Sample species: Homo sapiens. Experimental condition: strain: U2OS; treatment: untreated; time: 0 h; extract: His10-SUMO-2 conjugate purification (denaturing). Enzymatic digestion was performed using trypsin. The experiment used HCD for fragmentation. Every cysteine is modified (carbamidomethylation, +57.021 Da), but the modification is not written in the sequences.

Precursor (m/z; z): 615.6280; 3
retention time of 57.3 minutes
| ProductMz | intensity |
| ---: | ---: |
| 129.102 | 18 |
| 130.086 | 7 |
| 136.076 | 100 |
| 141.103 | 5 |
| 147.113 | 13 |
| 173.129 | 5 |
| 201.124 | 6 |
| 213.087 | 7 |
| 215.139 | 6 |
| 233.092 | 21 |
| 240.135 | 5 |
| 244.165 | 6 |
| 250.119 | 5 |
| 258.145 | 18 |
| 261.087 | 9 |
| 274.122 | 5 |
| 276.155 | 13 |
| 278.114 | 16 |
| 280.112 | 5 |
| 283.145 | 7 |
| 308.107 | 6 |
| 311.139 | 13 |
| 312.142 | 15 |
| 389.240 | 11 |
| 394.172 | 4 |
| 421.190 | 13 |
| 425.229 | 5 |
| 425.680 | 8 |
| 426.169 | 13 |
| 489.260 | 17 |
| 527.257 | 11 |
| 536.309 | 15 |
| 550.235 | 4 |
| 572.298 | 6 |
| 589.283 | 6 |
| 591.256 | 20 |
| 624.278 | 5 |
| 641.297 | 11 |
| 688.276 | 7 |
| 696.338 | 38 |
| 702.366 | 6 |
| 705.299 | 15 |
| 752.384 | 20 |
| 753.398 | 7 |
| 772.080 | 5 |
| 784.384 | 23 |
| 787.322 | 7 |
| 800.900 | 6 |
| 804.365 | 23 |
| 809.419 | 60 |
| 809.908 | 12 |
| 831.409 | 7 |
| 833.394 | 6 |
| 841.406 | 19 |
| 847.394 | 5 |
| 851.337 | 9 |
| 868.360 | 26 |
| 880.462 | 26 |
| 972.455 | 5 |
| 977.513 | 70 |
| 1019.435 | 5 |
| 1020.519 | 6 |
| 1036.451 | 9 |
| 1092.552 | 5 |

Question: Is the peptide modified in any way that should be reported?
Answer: Yes, as follows: oxidation on M4.

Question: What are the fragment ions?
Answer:
- y1, 147.113
- y2, 276.155
- y3, 389.240
- y4, 536.309
- y5, 696.338
- y6, 809.419
- y7, 880.462
- y8, 977.513
- y8²⁺, 489.260
- y13²⁺, 784.384
- y14²⁺, 841.406
- b2, 278.114
- b7, 868.360
- b9, 1036.451
- y1-H2O, 129.102
- y1-NH3, 130.086
- y2-H2O, 258.145
- y13-CH4SO²⁺, 752.384
- b2-NH3, 261.087
- b7-CH4SO, 804.365
- b7-NH3, 851.337
- b7-H2O²⁺, 425.680
- b7-NH3²⁺, 426.169
- b9-CH4SO, 972.455
- a2, 250.119
- DP internal, 213.087
- LC internal, 274.122
- CF-CO internal, 280.112
- CF internal, 308.107
- LCF internal, 421.190
- CFLE internal, 550.235
- PALCF internal, 589.283
- PALCFL internal, 702.366
- Y immonium, 136.076

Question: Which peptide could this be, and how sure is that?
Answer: YNTM(ox)RADPALCFLEK (confidence 99%)

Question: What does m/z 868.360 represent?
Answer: The peak at m/z 868.360 is b7: the first 7 residues (YNTMRAD), charge 1+.

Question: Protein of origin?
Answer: Chromodomain-helicase-DNA-binding protein 8 (CHD8, Q9HCK8), residues 1645 to 1659.

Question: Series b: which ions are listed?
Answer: b2, b7 and b9.

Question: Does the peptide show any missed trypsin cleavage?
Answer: The missed-cleavage count is 1, with no cut after R5.